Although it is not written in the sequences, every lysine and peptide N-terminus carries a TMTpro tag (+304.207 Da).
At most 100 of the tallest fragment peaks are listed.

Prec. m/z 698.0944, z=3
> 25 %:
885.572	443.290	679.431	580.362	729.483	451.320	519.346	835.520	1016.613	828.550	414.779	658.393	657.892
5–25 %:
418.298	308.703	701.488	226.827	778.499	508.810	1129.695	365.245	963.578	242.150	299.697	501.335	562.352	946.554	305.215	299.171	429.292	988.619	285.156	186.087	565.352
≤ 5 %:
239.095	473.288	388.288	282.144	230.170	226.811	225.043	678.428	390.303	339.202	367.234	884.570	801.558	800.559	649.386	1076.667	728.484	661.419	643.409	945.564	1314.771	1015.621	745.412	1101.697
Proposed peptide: ITPIVGMLQGVVEK
Match probability: 99%
Runners-up: nothing close
Chemical formula: C83[13C]14H168N18[15N]4O25S; Mass error: -0.4 ppm; Explained intensity: 71%; Bond coverage: 12 of 13; Observed mass: 2091.261 Da; Residues whose order the peaks leave open: P3-I4
Fragment assignments: 186.087: internal QG, 242.150: internal LQ, 285.156: internal QGV, 299.171: internal LQG, 305.215: tag ion, 367.234: internal PIVG, 390.303: a1, 418.298: b1, 451.320: y1, 473.288: y6-H2O 2+, 501.335: b2-H2O, 519.346: b2, 562.352: y2-H2O, 580.362: y2, 661.419: y3-H2O, 679.431: y3, 701.488: a4, 729.483: b4, 778.499: y4, 800.559: a5, 801.558: a5 13C, 828.550: b5, 835.520: y5, 885.572: b6, 945.564: y6-H2O, 946.554: y6-NH3, 963.578: y6, 988.619: a7, 1016.613: b7, 1076.667: y7, 1101.697: a8, 1129.695: b8, 1314.771: b10

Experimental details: Digest: trypsin. For these measurements the instrument was Orbitrap Fusion Lumos.